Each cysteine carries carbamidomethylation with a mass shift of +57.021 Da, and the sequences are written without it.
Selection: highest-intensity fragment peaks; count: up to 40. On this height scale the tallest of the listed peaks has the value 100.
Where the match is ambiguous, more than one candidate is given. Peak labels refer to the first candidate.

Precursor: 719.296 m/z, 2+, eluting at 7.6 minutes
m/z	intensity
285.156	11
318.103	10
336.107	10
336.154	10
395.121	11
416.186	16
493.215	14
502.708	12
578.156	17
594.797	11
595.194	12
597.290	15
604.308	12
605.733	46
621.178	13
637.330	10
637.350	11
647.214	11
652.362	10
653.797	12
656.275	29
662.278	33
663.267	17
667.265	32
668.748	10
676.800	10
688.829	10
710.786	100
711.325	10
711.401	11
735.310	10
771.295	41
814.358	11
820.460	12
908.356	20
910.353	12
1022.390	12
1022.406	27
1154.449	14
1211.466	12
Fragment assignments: y_4 493.215; y_5 +Y 656.275; y_6 +D 771.295; y_7 +H 908.356; y_8 +N 1022.406; y_10++ +GM 605.733; y_11++ +L 662.278; b_3 +NLG 285.156; b_4 +M 416.186; y_8-H2O++ 502.708; prec-NH3++ 710.786
Best match: NLGMNHDYGTCR
Match probability: 99%
Modified residues: only the fixed ones; Chemical formula: C57H88N20O20S2; Monoisotopic mass: 1436.5925 Da; Backbone bonds with an ion: 8 of 11; Precursor neutral mass: 1436.577 Da

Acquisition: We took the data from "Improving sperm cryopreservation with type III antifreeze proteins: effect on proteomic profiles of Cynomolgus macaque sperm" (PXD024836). The proteins had been digested by trypsin. MS instrument: timsTOF Pro.